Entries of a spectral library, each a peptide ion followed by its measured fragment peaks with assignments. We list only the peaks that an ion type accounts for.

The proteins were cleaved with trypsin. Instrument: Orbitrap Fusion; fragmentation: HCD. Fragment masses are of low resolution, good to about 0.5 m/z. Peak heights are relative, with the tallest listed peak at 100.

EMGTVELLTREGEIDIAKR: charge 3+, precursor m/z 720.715
    (950.6, 100) "y17(2+)"
    (822.1, 97) "y14(2+)"
    (871.6, 63) "y15(2+)"
    (757.6, 51) "y13(2+)"
    (701.0, 34) "y12(2+)"
    (233.1, 28) "a2"
    (644.5, 23) "y11(2+)"
    (401.2, 19) "b4-H2O"
    (175.1, 17) "y1"
    (813.1, 16) "y14-H2O(2+)"
    (487.4, 16) "y4"
    (243.1, 11) "b2-H2O"
    (941.7, 10) "y17-H2O(2+)"
    (500.2, 10) "b5-H2O"
    (131.1, 9) "b2(2+)"
    (921.8, 9) "y16(2+)"
    (602.3, 9) "y5"
    (261.2, 8) "b2"
    (581.6, 6) "y15(3+)"
    (844.5, 5) "y7"
    (901.5, 5) "y8"
    (300.1, 5) "b3-H2O"
    (358.3, 4) "y6(2+)"
    (357.2, 4) "y3-NH3"
    (1030.5, 4) "y9"
ID confidence: 99%